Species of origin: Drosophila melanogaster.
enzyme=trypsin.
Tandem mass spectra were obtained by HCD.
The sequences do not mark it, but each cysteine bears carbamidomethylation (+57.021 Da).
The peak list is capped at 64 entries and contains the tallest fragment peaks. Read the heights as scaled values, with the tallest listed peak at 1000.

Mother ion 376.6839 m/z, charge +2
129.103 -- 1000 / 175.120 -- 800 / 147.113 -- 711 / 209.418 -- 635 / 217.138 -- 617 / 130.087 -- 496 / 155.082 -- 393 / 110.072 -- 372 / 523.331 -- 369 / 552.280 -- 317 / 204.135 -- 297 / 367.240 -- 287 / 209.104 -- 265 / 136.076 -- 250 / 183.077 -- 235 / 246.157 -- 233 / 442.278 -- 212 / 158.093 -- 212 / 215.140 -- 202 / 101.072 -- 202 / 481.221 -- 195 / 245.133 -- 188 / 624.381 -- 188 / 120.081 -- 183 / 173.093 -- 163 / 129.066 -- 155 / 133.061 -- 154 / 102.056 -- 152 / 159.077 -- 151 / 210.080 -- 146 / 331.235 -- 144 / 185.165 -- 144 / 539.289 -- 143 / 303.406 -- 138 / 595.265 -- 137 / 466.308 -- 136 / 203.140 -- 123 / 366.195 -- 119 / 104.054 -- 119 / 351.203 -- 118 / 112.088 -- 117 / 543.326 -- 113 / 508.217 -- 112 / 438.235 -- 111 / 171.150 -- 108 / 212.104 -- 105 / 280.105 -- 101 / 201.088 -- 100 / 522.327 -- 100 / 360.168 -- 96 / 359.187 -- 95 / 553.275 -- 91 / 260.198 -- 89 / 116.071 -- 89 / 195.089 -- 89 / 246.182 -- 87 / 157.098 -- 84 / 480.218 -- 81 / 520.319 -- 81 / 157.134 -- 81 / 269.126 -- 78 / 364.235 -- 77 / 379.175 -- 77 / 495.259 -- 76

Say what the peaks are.
y1: 147.11
y2: 204.14
y3: 351.20
y4: 438.24
y5: 495.26
y6: 552.28
b2: 201.09
y1-H2O: 129.10
y1-NH3: 130.09
b2-H2O: 183.08
a1: 102.06
a2: 173.09
immonium F: 120.08

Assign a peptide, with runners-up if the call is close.
EAGGSFGK (very strong)

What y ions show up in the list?
y1, y2, y3, y4, y5 and y6.

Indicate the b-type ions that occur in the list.
b2.

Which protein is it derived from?
ATP synthase F1 subunit epsilon (Dmel\CG34423, E1JGT3), residues 43 to 50 (not unique: other genes encoding it, 2).